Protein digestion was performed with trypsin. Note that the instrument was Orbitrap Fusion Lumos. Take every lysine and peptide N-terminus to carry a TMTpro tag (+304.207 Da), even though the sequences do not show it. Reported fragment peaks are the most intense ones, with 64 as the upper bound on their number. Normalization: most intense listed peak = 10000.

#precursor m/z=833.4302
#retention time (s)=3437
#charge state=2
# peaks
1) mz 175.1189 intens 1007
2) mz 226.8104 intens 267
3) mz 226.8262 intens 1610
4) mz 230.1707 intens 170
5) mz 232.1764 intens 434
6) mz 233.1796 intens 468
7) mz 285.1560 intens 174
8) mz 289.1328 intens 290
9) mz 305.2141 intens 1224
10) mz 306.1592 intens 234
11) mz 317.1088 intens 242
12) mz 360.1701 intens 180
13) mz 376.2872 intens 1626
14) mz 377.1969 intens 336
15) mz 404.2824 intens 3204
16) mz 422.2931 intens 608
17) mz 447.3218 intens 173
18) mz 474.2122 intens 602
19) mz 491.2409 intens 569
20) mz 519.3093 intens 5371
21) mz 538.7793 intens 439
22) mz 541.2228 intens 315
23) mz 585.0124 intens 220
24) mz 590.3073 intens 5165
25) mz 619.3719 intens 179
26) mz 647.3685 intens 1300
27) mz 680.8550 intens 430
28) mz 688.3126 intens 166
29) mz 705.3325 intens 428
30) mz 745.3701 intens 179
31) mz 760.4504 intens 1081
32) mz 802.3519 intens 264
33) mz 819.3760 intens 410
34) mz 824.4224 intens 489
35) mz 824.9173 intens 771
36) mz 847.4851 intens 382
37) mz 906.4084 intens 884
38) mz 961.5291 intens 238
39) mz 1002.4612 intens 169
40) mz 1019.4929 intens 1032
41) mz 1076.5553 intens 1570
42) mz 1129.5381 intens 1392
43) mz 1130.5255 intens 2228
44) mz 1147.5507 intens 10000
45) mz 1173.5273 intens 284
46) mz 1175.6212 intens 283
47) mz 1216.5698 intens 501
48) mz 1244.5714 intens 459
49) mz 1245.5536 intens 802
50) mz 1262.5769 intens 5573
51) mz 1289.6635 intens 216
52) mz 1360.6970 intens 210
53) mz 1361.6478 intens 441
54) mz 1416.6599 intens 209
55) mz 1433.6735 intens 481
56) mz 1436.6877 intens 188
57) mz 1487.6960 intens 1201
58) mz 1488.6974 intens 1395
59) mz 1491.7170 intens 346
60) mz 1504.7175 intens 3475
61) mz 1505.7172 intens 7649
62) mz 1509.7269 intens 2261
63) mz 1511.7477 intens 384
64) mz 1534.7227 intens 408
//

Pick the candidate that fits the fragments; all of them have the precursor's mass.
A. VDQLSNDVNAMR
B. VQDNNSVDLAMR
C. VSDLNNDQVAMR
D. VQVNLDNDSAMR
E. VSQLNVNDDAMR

Answer: A
The b and y ions that match come to 21 for A, 10 for B, 8 for C, 8 for D and 9 for E.

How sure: 0.99
Peaks accounted for: y1 (175.1189), y2 (306.1592), y3 (377.1969), y4 (491.2409), y5 (590.3073), y6 (705.3325), y7 (819.3760), y8 (906.4084), y9 (1019.4929), y10 (1147.5507), y11 (1262.5769), b1 (404.2824), b2 (519.3093), b3 (647.3685), b4 (760.4504), b5 (847.4851), b6 (961.5291), b7 (1076.5553), b8 (1175.6212), b9 (1289.6635), b10 (1360.6970), y2-NH3 (289.1328), y3-NH3 (360.1701), y4-NH3 (474.2122), y6-NH3 (688.3126), y7-NH3 (802.3519), y9-NH3 (1002.4612), y10-H2O (1129.5381), y10-NH3 (1130.5255), y11-H2O (1244.5714), y11-NH3 (1245.5536), a1 (376.2872), a3 (619.3719), p-H2O^2+ (824.4224), p-NH3^2+ (824.9173), int. VNA (285.1560), int. SND (317.1088), whole tag (305.2141)